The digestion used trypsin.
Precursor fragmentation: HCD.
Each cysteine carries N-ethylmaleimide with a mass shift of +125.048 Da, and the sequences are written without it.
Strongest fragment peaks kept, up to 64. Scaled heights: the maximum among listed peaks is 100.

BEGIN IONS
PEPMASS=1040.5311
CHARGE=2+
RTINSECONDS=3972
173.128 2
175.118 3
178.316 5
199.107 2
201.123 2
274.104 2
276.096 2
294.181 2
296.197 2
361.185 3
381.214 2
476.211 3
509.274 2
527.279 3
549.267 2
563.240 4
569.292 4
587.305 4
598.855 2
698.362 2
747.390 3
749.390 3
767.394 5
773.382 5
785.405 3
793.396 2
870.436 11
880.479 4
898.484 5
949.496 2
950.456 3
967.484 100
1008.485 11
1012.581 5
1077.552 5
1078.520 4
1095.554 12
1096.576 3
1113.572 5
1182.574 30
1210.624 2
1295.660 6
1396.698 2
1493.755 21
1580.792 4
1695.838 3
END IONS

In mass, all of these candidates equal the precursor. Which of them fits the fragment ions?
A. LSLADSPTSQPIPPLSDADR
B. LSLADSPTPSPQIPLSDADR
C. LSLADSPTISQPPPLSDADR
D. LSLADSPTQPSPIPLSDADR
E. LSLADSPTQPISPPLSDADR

Option C. Matched b and y ions stand at 16 for A, 14 for B, 21 for C, 14 for D and 16 for E.

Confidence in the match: confident
Labelled peaks: a2 at 173.128, y1 at 175.118, internal PT at 199.107, b2 at 201.123, internal ADS at 274.104, b3-18 at 296.197, y3 at 361.185, y4 at 476.211, internal PTISQ at 527.279, y5 at 563.240, b6-18 at 569.292, b6 at 587.305, y14(2+) at 747.390, b8-18 at 767.394, y7 at 773.382, b8 at 785.405, y8 at 870.436, b9-18 at 880.479, b9 at 898.484, y9-17 at 950.456, y9 at 967.484, y10-18 at 1077.552, y10-17 at 1078.520, y10 at 1095.554, b11 at 1113.572, y11 at 1182.574, b12 at 1210.624, y12 at 1295.660, y13 at 1396.698, y14 at 1493.755, y15 at 1580.792, y16 at 1695.838